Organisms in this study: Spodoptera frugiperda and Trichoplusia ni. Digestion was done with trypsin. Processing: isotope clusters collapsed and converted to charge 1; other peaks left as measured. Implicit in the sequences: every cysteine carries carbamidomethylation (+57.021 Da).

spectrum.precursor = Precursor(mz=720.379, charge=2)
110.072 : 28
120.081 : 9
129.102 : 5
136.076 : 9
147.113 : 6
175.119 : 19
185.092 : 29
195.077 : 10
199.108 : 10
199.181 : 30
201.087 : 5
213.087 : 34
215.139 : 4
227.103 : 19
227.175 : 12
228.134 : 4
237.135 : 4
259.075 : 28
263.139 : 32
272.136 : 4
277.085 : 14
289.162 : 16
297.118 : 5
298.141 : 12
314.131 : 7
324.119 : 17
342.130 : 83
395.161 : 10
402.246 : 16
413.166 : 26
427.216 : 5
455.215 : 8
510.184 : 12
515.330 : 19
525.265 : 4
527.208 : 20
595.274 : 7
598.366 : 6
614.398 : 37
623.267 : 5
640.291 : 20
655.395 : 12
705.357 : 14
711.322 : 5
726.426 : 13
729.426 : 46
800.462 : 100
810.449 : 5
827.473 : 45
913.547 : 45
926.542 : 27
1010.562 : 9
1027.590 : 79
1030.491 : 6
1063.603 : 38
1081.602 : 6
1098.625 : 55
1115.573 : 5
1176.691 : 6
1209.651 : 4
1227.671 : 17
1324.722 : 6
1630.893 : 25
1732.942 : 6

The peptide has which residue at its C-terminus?
Arginine (R).

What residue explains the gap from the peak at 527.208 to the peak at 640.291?
Between the peaks lies a gap of 113.083, matching leucine or isoleucine (L/I), for which the residue mass is 113.084.

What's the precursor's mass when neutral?
1438.743 Da. Working: subtract the proton mass 1.00728 from the m/z, then multiply by 2.

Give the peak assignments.
y1	175.119
y2	289.162
y3	402.246
y4	515.330
y5	614.398
y6	729.426
y7	800.462
y8	913.547
y9	1027.590
y10	1098.625
y11	1227.671
y12	1324.722
b2	213.087
b3	342.130
b4	413.166
b5	527.208
b6	640.291
y2-17	272.136
y9-17	1010.562
y10-17	1081.602
y11-18	1209.651
b2-18	195.077
b3-18	324.119
b5-17	510.184
b6-17	623.267
a2	185.092
a3	314.131
internal PE-28	199.108
internal LL-28	199.181
internal EA	201.087
internal PE	227.103
internal LL	227.175
internal NL	228.134
internal PEA	298.141
internal PEANL	525.265

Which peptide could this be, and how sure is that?
DPEANLADVLLNR (confidence 0.99)

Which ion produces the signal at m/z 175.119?
m/z 175.119 = y1; the last residue (R), charge 1+.

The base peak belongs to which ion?
m/z 800.462 represents y7, namely the last 7 residues (ADVLLNR), charge 1+.

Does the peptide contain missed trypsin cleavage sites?
Count: 0.

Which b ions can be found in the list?
b2, b3, b4, b5 and b6.